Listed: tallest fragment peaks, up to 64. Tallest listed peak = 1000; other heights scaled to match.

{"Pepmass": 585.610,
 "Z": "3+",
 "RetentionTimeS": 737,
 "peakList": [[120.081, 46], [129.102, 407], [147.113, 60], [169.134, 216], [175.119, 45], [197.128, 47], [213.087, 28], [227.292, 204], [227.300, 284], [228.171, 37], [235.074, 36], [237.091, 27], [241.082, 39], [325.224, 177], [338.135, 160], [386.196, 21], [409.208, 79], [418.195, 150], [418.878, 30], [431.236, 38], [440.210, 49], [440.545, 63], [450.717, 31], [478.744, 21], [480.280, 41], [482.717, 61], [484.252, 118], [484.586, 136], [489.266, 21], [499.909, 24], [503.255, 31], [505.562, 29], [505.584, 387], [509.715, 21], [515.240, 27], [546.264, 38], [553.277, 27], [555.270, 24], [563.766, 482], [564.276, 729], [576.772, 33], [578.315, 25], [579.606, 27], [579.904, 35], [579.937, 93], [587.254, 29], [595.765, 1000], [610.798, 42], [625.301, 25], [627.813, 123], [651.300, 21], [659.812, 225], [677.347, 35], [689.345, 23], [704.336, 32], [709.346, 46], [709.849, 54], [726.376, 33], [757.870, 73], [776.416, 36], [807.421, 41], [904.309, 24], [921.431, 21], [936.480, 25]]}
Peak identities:
m/z 175.119: y1
m/z 418.195: y7^2
m/z 482.717: y8^2
m/z 595.765: y10^2
m/z 659.812: y11^2
m/z 709.346: y12^2
m/z 757.870: y13^2
m/z 505.584: y13^3
m/z 241.082: b2
m/z 338.135: b3
m/z 386.196: y7-CH4SO^2
m/z 450.717: y8-CH4SO^2
m/z 563.766: y10-CH4SO^2
m/z 587.254: y10-NH3^2
m/z 627.813: y11-CH4SO^2
m/z 651.300: y11-NH3^2
m/z 677.347: y12-CH4SO^2
m/z 213.087: a2
m/z 564.276: p-CH4SO^3
m/z 579.606: p-H2O^3
m/z 579.937: p-NH3^3
m/z 325.224: int. PVK
m/z 709.849: y12^2 M+1
Proposed sequence: [-17.0265]-QEPVKPEEGRDM[+15.9949]ANR [99%]
Modifications: cyclisation to pyroglutamate on the N-terminus and oxidation on M12
Chemical formula: C71H115N23O27S
Calculated mass: 1753.8053 Da
Precursor neutral mass: 1753.808 Da

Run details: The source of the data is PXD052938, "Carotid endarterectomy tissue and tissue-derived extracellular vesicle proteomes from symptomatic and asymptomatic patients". Sample from Homo sapiens. The digestion used trypsin. The mass spectrometer used was Orbitrap Exploris 480, with HCD as the fragmentation method.